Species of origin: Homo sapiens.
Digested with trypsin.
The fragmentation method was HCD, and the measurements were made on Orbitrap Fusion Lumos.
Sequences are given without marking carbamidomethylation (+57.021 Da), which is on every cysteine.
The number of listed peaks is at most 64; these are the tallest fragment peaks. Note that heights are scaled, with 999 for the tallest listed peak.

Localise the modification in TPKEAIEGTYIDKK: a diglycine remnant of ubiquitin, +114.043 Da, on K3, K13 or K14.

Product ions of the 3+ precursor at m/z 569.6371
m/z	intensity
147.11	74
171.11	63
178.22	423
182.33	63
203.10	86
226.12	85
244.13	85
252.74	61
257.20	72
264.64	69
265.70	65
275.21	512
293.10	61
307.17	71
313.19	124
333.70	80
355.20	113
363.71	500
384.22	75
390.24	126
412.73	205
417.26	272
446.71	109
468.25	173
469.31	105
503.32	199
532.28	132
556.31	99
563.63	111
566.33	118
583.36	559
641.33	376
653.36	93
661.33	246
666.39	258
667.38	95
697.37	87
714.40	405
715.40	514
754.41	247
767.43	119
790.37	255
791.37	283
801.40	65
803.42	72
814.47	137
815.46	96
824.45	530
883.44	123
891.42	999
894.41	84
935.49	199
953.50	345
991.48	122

The modification resides on K3; written in full, TPK(+114.04)EAIEGTYIDKK. Ion evidence (y2 at 275.21, b5 at 641.33 and y7 at 824.45) fits K3, not K13. The site that agrees with y2 at 275.21, b5 at 641.33 and y7 at 824.45 is K3 and not K14.

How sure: near certain
Peak labels:
- 147.11: y1
- 171.11: a2
- 257.20: y2-H2O
- 275.21: y2
- 333.70: y5^2
- 384.22: y6^2
- 390.24: y3
- 412.73: y7^2
- 468.25: y8-H2O^2
- 503.32: y4
- 556.31: int. K(+114.04)EAI
- 563.63: precursor-H2O^3
- 641.33: b5
- 653.36: int. PK(+114.04)EAI
- 666.39: y5
- 754.41: b6
- 767.43: y6
- 803.42: y13^2
- 824.45: y7
- 883.44: b7
- 935.49: y8-H2O
- 953.50: y8